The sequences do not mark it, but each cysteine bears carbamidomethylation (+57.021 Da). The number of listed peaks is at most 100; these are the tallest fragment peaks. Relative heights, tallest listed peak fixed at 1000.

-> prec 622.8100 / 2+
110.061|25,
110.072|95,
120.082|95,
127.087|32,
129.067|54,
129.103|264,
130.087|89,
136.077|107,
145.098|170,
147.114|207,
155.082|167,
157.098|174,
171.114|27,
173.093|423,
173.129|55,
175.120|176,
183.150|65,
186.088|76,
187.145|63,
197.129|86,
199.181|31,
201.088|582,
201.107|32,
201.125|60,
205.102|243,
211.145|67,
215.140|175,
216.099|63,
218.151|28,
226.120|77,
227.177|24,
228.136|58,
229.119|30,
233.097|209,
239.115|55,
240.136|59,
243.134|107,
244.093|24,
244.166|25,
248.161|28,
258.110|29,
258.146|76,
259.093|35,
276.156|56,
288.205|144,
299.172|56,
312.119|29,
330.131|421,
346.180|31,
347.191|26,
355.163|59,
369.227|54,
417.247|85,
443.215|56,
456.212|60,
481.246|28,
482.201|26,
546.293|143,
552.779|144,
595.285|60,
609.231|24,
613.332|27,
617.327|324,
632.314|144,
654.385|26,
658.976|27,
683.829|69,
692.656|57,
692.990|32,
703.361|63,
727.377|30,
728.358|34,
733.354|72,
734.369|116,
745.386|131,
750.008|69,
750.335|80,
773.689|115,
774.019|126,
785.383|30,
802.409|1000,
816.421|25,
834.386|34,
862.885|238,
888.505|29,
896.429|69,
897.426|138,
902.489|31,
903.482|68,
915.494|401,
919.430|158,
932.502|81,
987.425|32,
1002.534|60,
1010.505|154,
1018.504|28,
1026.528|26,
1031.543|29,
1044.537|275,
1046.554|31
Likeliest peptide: AEELGQAEELR (prob. 99%)
Mods: none
Monoisotopic mass: 1243.6044 Da
Intensity explained: 45%
Species: Homo sapiens
Neutral mass: 1243.605 Da
Stretches of unproven order: A1-E2
Matched peaks: 802.409 (y7); 201.088 (b2); 173.093 (a2); 330.131 (b3); 915.494 (y8); 617.327 (y5); 1044.537 (y9); 175.120 (y1); 215.140 (internal EL-CO); 288.205 (y2); 546.293 (y4); 745.386 (y6); 243.134 (internal EL); 417.247 (y3); 186.088 (internal GQ); 299.172 (internal LGQ); 443.215 (b4); 259.093 (internal EE); 728.358 (y6-NH3); 727.377 (y6-H2O); 785.383 (y7-NH3); 312.119 (b3-H2O); 171.114 (internal LG); 1026.528 (y9-H2O)

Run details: Taxon: Homo sapiens. Fragmentation by HCD.